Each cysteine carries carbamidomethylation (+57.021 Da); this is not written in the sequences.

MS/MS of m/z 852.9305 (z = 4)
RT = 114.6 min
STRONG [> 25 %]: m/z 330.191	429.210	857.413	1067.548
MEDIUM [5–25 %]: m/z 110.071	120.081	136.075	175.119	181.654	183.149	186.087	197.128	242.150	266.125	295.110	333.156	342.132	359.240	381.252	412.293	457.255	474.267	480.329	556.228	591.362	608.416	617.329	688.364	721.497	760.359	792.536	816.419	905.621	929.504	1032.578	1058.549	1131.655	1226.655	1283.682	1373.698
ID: KLGIPVIAILDTNCDPDEVDYPIPGNDDAIR (90%)
Modifications: only the fixed ones; Calculated mass: 3407.6919 Da; Precursor error: +0.3 ppm; Intensity explained: 53%; Backbone bonds with an ion: 11 of 30; Species: Mycobacterium tuberculosis; Measured neutral mass: 3407.693 Da; Stretches of unproven order: K1-I4, P5-V6, L10-Y21, P22-I23, G25-D27, A29-I30
Matched peaks:
857.413 → y8+
1067.548 → y10+
429.210 → y8++
136.075 → Imm-Y
905.621 → b9+
556.228 → internal-PDEVD
792.536 → b8+
760.359 → y7+
175.119 → y1+
412.293 → b4+
342.132 → internal-PDE
474.267 → y4+
721.497 → b7+
359.240 → y3+
197.128 → internal-PV
381.252 → internal-LGIP
608.416 → b6+

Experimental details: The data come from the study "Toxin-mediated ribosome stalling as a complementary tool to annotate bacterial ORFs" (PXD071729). Taxon: Mycobacterium tuberculosis H37Rv. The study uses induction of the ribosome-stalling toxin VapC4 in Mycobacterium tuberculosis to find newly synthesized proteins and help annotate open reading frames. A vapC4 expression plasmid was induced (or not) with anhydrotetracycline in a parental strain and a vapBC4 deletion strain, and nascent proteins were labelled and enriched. The protease used was trypsin. Mass spectrometer: Orbitrap Eclipse.